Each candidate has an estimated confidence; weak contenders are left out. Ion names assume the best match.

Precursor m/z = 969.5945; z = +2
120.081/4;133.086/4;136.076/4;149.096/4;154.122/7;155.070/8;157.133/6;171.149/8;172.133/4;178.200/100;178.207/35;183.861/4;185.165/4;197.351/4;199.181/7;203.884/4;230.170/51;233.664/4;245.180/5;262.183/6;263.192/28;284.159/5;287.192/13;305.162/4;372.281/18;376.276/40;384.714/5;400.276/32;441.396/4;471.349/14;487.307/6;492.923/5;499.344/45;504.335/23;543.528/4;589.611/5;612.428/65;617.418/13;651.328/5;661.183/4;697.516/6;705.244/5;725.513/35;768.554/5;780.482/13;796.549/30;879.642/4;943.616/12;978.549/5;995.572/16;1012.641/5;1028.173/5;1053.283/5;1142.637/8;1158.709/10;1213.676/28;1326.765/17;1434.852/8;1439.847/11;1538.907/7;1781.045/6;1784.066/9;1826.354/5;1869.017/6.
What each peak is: 120.08 -> F immonium, 136.08 -> Y immonium, 230.17 -> intact tag, 287.19 -> b1, 372.28 -> a2, 376.28 -> y1, 400.28 -> b2, 471.35 -> a3, 487.31 -> y2-NH3, 499.34 -> b3, 504.34 -> y2, 612.43 -> b4, 617.42 -> y3, 697.52 -> a5, 725.51 -> b5, 768.55 -> a6, 780.48 -> y4, 796.55 -> b6, 943.62 -> b7, 978.55 -> y6-NH3, 995.57 -> y6, 1012.64 -> b8-H2O, 1142.64 -> y7, 1158.71 -> b9, 1213.68 -> y8, 1326.77 -> y9, 1434.85 -> b11, 1439.85 -> y10, 1538.91 -> y11
First choice: (tmt)-GLVLIAFSQYLQK(tmt) [very high]
Mods: a TMT 6/10/11-plex tag on the N-terminus and a TMT 6/10/11-plex tag on K13; Precursor error: -0.6 ppm; Intensity explained: 62%; Bonds covered: 11 of 12; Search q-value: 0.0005; Taxon: Mus musculus; Stretches of unproven order: S8-Q9

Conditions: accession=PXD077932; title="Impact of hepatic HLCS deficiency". Origin (species): Mus musculus. The sample: run type: fraction series; material: liver; genotype: Hlcs floxed; time: 24 h fasted; tmt mix: eGFP-injected control and iCre-injected Hlcs liver knockout; fraction: 22. Enzymatic digestion was performed using trypsin. Fragmentation by HCD; spectra measured on Orbitrap Fusion Lumos.